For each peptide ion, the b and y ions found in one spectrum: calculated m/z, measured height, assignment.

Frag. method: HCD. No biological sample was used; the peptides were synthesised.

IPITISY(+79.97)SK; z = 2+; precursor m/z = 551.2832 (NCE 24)
[211.144,15.0] (b2)
[324.228,5.0] (b3)
[425.276,4.0] (b4)
[446.215,3.0] (y7^2+)
[477.174,2.0] (y3)
[494.741,100.0] (y8^2+)
[538.360,2.0] (b5)
[564.207,10.0] (y4)
[677.291,9.0] (y5)
[778.338,25.0] (y6)
[891.422,17.0] (y7)
[988.475,11.0] (y8)

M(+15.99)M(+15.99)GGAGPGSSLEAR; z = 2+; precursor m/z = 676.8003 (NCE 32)
[175.119,11.0] (y1)
[246.156,32.0] (y2)
[295.078,45.0] (b2)
[352.100,7.0] (b3)
[375.199,13.0] (y3)
[408.714,25.0] (y8^2+)
[409.121,18.0] (b4)
[437.225,15.0] (y9^2+)
[472.743,1.0] (y10^2+)
[480.158,17.0] (b5)
[488.283,9.0] (y4)
[529.765,2.0] (y12^2+)
[537.180,6.0] (b6)
[575.315,20.0] (y5)
[603.283,3.0] (y13^2+)
[662.347,14.0] (y6)
[719.368,14.0] (y7)
[816.421,79.0] (y8)
[873.442,100.0] (y9)
[944.480,25.0] (y10)
[1001.501,31.0] (y11)
[1058.522,84.0] (y12)
[1205.558,3.0] (y13)

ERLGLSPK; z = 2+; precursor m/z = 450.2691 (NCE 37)
[147.113,38.0] (y1)
[244.166,100.0] (y2)
[286.151,14.0] (b2)
[328.690,3.0] (b6^2+)
[331.198,15.0] (y3)
[385.748,8.0] (y7^2+)
[399.235,3.0] (b3)
[456.257,22.0] (b4)
[501.303,6.0] (y5)
[569.341,43.0] (b5)
[614.387,6.0] (y6)
[656.373,96.0] (b6)
[753.425,3.0] (b7)

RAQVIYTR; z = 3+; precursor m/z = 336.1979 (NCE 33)
[175.119,78.0] (y1)
[178.606,6.0] (b3^2+)
[220.119,2.0] (y3^2+)
[228.146,18.0] (b2)
[276.167,17.0] (y2)
[356.204,80.0] (b3)
[390.224,6.0] (y6^2+)
[439.230,100.0] (y3)
[455.272,44.0] (b4)
[552.314,18.0] (y4)
[568.357,2.0] (b5)

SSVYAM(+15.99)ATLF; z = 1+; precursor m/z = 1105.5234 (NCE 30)
[274.140,70.9] (b3)
[279.170,20.3] (y2)
[437.203,46.8] (b4)
[508.240,100.0] (b5)
[655.276,46.8] (b6)
[726.313,40.5] (b7)
[827.360,22.8] (b8)

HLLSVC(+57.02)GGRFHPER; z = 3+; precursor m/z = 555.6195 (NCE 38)
[175.119,58.0] (y1)
[251.150,55.0] (b2)
[304.162,2.0] (y2)
[401.214,18.0] (y3)
[538.273,10.0] (y4)
[558.262,3.0] (y9^2+)
[607.796,7.0] (y10^2+)
[651.312,29.0] (y11^2+)
[685.342,8.0] (y5)
[707.854,100.0] (y12^2+)
[764.396,54.0] (y13^2+)
[1127.578,5.0] (b10)

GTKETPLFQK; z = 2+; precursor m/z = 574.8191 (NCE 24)
[147.113,18.0] (y1)
[159.076,7.0] (b2)
[275.171,21.0] (y2)
[287.171,18.0] (b3)
[416.214,33.0] (b4)
[422.240,19.0] (y3)
[437.737,4.0] (b8^2+)
[495.785,96.0] (y8^2+)
[501.766,7.0] (b9^2+)
[517.262,41.0] (b5)
[546.308,16.0] (y9^2+)
[632.377,70.0] (y5)
[727.398,17.0] (b7)
[733.424,69.0] (y6)
[862.467,100.0] (y7)
[874.467,30.0] (b8)
[990.562,20.0] (y8)
[1002.525,24.0] (b9)